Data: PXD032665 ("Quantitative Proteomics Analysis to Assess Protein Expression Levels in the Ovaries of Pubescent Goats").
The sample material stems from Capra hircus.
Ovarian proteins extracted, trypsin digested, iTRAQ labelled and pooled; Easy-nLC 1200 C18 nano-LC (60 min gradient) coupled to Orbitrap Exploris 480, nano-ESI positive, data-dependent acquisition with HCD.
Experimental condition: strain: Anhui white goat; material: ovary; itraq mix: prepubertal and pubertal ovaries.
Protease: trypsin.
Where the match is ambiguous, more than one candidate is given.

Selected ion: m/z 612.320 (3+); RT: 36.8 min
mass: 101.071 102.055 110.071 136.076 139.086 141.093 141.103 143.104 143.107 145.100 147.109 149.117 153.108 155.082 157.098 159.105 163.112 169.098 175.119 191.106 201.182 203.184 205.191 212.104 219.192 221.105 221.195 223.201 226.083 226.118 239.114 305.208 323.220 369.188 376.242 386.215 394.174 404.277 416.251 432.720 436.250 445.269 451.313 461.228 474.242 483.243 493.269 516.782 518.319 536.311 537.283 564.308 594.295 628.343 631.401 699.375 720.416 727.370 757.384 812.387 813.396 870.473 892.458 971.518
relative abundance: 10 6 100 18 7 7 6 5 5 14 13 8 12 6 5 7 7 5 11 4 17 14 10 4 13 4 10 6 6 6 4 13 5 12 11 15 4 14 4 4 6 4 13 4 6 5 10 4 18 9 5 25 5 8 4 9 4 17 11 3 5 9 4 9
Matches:
* [iTRAQ8plex]-MGAYHTIELEPNR [near certain]
Modified residues: an iTRAQ 8-plex tag on the N-terminus
Calculated monoisotopic mass: 1833.9350 Da
Bonds covered: 10 of 12
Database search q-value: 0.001
Measured neutral mass: 1833.938 Da
Marked peaks: {"102.06": "E immonium", "110.07": "H immonium", "136.08": "Y immonium", "175.12": "y1", "212.10": "internal PN", "221.11": "internal HT-18", "239.11": "internal HT", "369.19": "y3-17", "386.22": "y3", "432.72": "b5(2+)", "436.25": "b1", "474.24": "b6-18(2+)", "483.24": "b6(2+)", "493.27": "b2", "536.31": "a3", "564.31": "b3", "628.34": "y5", "699.38": "a4", "727.37": "b4", "757.38": "y6", "870.47": "y7", "971.52": "y8"}